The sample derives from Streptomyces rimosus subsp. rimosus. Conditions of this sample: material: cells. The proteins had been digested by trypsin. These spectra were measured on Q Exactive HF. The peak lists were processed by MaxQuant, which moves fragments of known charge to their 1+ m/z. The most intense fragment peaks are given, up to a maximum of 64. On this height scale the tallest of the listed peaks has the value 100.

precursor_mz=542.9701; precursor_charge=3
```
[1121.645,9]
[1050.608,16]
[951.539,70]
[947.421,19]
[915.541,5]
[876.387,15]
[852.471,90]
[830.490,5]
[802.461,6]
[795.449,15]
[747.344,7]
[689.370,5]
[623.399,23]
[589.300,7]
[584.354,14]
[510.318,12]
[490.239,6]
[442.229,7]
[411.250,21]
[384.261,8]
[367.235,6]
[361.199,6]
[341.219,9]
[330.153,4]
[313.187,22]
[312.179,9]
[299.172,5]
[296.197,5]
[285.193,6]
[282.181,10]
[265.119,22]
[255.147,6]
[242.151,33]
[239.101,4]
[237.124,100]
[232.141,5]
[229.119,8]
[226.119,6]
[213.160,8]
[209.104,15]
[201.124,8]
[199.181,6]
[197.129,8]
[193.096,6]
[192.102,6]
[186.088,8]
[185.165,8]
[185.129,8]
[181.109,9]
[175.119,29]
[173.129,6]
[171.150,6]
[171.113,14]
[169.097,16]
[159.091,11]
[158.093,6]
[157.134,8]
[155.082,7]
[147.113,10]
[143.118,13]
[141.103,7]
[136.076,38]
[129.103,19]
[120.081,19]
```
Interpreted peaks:
136.076  imm(Y)
143.118  internal GL-28
157.134  internal LA-28
158.093  y1-17
171.113  internal GL
175.119  y1
185.129  internal LA
185.165  internal LV-28
201.124  internal DL-28
213.160  internal LV
229.119  internal DL
237.124  a2
242.151  internal AGL
265.119  b2
312.179  y2
313.187  internal AGLA
341.219  internal GLAV
411.250  y3
510.318  y4
623.399  y5
795.449  y7
852.471  y8
951.539  y9
1050.608  y10
1121.645  y11
Peptide: TYAGLAVVGGDLVVHR, very strong, 99%
Modifications: none | Precursor mass error: -0.3 ppm | Share of listed intensity explained: 65% | Protein match: Neutral metalloproteinase (SRIMR7_42470, A0ABY3ZET9) | Residues: 84-99 | Species: Streptomyces rimosus | Observed mass: 1625.888 Da | Residues the ladder does not order: T1-Y2, A3-L5, G10-D11